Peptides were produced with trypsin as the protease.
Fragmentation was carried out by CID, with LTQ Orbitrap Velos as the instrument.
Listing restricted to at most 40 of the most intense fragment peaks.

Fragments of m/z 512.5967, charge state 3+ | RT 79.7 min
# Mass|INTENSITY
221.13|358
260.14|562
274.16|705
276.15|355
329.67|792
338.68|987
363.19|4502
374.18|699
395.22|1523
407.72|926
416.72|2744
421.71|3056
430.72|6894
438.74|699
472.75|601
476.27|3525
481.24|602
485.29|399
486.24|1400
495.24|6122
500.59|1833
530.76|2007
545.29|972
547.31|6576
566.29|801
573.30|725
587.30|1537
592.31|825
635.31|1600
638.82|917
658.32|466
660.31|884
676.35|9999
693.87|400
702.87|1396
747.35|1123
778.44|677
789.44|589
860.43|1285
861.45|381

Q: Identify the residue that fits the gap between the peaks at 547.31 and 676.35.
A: The residue matching the gap of 129.04 is glutamate (E), residue mass 129.04.

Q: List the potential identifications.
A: MKVWDSLEALSEK
Estimated confidence: 0.99

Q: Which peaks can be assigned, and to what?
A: 276.15 (y2+) | 363.19 (y3+) | 476.27 (y4+) | 547.31 (y5+) | 274.16 (y5++) | 676.35 (y6+) | 338.68 (y6++) | 789.44 (y7+) | 395.22 (y7++) | 438.74 (y8++) | 638.82 (y11++) | 702.87 (y12++) | 260.14 (b2+) | 545.29 (b4+) | 660.31 (b5+) | 747.35 (b6+) | 374.18 (b6++) | 860.43 (b7+) | 430.72 (b7++) | 495.24 (b8++) | 530.76 (b9++) | 587.30 (b10++) | 329.67 (y6-H2O++) | 693.87 (y12-H2O++) | 421.71 (b7-H2O++) | 486.24 (b8-H2O++)

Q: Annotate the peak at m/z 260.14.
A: m/z 260.14 corresponds to b2+, i.e. the first 2 residues (MK), charge 1+.